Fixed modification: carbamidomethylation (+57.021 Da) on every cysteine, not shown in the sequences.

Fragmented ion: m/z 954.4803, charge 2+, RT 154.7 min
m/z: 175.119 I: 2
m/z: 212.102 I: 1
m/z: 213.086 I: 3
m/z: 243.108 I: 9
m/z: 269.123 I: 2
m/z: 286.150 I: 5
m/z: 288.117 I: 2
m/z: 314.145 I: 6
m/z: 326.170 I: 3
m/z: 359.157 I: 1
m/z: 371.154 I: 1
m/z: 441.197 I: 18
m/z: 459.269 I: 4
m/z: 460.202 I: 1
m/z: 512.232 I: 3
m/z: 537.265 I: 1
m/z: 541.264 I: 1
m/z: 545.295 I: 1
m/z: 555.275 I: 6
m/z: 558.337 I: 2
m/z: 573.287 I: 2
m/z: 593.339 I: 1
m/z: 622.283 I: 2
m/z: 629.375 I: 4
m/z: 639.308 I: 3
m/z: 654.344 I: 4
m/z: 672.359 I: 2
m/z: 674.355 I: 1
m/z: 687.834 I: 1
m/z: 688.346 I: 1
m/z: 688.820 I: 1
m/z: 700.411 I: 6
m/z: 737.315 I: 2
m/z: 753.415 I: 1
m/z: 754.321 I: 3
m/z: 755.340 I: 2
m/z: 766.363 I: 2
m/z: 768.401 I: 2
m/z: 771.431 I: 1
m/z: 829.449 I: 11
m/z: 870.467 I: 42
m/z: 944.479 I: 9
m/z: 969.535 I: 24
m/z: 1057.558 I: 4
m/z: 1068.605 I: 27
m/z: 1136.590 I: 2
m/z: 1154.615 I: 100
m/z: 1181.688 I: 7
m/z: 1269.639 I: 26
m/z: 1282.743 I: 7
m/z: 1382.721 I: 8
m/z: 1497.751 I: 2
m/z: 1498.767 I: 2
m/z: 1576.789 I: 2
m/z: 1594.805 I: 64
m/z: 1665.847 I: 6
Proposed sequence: AGNAPDLDPLDEAAVNAVR [firm, 99%]
Modifications: none | Elemental formula: C80H130N24O30 | Monoisotopic mass: 1906.9385 Da | Explained intensity: 66% | Backbone bonds with an ion: 14 of 18
Assignments: 175.119 y(1)+, 213.086 internal-PD, 243.108 b(3)+, 286.150 a(4)+, 314.145 b(4)+, 326.170 internal-PDL, 441.197 internal-PDLD, 459.269 y(4)+, 558.337 y(5)+, 622.283 b(7)-NH3+, 629.375 y(6)+, 639.308 b(7)+, 700.411 y(7)+, 737.315 b(8)-NH3+, 829.449 y(8)+, 944.479 y(9)+, 1057.558 y(10)+, 1136.590 y(11)-H2O+, 1154.615 y(11)+, 1269.639 y(12)+, 1382.721 y(13)+, 1497.751 y(14)+, 1576.789 y(15)-H2O+, 1594.805 y(15)+, 1665.847 y(16)+

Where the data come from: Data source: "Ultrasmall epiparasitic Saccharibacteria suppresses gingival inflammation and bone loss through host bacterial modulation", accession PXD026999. Species of origin: Schaalia odontolytica. Cells grown 24 h in BHI; SDS boiling, freeze-thaw and washes to purify cell walls; mutanolysin release of cell wall proteins; FASP trypsin digestion; C18 cleanup; nanoLC-MS/MS on Orbitrap Fusion. Recorded for this sample: material: cell wall; medium: brain heart infusion (BHI) broth; time: 24 h growth; extract: mutanolysin-released cell wall proteins. The protein sample was treated with trypsin for digestion. Acquired on Orbitrap Fusion.